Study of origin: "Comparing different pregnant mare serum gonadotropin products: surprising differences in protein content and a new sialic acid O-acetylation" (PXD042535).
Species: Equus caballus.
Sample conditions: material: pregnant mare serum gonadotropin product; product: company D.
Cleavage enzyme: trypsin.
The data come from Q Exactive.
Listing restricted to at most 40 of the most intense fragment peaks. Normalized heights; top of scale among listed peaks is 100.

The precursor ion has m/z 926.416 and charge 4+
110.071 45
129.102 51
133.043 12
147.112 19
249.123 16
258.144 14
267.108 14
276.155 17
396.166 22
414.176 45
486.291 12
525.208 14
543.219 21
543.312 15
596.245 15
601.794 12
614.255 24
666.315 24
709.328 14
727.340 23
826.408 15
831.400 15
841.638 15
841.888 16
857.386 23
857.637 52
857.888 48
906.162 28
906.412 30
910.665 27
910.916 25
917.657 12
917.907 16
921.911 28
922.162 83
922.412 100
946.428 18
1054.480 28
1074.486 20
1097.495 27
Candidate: EFHEAIVC(+57.02)VGMDKSEIM(+15.99)YTDEKQDQC(+57.02)GPLEK
Match confidence: 55%
Alternative assignments: EFHEAIVC(+57.02)VGM(+15.99)DKSEIMYTDEKQDQC(+57.02)GPLEK, 45%
The fragments leave the site open.
Protein match: Lipocalin/cytosolic fatty-acid binding domain-containing protein (LOC100050100, A0A9L0RPN5)
Protein's organism: Equus caballus
Annotation under the best match:
- y1, 147.112
- y2, 276.155
- y4, 486.291
- y5, 543.312
- y7, 831.400
- y8, 946.428
- y9, 1074.486
- y10++, 601.794
- y11++, 666.315
- y23+++, 906.412
- y29++++, 857.386
- b3, 414.176
- b4, 543.219
- b5, 614.255
- b6, 727.340
- b7, 826.408
- y1-H2O, 129.102
- y2-H2O, 258.144
- b3-H2O, 396.166
- b4-H2O, 525.208
- b5-H2O, 596.245
- b6-H2O, 709.328
- b15-H2O++, 857.888
- a2, 249.123
- prec-H2O++++, 921.911
- prec-NH3++++, 922.162
- internal HE, 267.108
- Imm-H, 110.071
- Imm-C(cam), 133.043
- y29++++ 13C, 857.637
- prec-NH3++++ 13C, 922.412